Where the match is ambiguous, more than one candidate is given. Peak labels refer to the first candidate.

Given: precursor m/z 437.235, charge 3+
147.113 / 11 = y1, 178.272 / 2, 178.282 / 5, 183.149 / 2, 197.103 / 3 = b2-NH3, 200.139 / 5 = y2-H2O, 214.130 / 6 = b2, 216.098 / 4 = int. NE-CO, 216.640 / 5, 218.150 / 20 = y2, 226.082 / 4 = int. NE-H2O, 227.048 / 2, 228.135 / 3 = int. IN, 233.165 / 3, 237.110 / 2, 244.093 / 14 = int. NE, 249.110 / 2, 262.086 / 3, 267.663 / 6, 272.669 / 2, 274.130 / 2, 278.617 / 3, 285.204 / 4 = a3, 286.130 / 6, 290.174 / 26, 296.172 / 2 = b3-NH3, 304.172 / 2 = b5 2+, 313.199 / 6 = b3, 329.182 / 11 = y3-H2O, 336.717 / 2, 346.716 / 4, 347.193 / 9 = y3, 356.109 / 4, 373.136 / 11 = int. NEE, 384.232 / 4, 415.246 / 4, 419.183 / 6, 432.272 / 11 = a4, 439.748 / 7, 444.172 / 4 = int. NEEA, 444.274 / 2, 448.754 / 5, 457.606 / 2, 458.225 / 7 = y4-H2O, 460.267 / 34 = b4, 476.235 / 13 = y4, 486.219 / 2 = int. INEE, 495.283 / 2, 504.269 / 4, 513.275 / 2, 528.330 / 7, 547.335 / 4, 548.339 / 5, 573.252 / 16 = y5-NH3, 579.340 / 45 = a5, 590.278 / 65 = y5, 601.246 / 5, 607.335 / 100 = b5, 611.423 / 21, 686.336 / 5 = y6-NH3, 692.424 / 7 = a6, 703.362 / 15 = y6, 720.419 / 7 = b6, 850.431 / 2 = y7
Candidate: GRVFFINEEAK (99%)
Monoisotopic mass: 1308.6826 Da | Share of listed intensity explained: 73% | Specificity: one end was not made by the enzyme | Order not fixed by the main ion series: G1-R2

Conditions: Species listed for the study: Homo sapiens and Mus musculus. Proteolysis was carried out with trypsin. Recorded with HCD fragmentation (instrument: Orbitrap Fusion Lumos).